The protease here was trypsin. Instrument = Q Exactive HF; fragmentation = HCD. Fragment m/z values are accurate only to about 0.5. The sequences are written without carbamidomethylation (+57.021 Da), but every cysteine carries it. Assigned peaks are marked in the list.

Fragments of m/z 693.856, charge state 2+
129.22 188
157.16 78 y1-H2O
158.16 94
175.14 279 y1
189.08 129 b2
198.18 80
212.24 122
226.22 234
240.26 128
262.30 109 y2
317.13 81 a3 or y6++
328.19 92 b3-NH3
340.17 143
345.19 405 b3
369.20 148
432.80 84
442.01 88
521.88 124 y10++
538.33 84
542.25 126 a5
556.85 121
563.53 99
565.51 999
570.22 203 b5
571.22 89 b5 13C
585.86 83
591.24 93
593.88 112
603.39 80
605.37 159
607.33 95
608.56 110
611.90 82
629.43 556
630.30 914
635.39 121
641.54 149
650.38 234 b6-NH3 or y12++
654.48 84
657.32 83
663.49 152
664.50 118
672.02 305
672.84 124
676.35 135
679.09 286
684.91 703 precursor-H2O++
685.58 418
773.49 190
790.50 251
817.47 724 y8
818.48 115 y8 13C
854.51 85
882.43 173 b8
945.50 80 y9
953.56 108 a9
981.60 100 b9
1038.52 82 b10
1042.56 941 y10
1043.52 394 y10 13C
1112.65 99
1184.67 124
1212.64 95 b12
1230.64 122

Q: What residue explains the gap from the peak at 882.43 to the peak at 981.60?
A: A gap of 99.17 fits valine (V), residue mass 99.07.

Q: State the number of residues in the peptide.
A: 13 amino acid residues.

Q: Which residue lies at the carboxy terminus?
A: Arginine [R].

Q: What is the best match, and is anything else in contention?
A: STRPQPSQVGSSR
Certainty: very strong
Lower-ranked matches: nothing close

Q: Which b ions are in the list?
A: b2, b3, b5, b8, b9, b10 and b12.

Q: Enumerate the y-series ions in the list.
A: y1, y2, y8, y9 and y10.